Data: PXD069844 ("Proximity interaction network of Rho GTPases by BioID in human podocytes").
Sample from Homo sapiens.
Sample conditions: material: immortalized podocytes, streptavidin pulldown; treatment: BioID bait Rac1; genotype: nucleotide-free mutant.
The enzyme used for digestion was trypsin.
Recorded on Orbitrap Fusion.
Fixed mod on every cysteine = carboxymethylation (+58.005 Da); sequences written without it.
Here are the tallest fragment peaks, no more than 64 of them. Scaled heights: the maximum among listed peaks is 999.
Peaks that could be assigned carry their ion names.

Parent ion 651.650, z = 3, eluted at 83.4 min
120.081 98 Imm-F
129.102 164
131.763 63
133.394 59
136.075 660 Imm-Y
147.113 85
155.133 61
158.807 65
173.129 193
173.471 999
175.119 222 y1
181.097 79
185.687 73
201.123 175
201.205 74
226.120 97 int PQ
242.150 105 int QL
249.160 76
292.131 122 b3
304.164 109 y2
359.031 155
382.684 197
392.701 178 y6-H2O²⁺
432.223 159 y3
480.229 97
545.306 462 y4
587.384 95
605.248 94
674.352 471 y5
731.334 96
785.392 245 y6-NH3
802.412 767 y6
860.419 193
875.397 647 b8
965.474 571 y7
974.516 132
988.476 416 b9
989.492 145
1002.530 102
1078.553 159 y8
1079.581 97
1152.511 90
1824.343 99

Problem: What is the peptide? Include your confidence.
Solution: GSFKDDPQLYQEIQER - 0.99

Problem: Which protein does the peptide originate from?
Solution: Rho guanine nucleotide exchange factor 16 (ARHGEF16, Q5VV41), residues 207 to 222.

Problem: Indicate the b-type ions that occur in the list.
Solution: b3, b8 and b9.

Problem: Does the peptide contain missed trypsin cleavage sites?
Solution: Uncut after K4; total 1.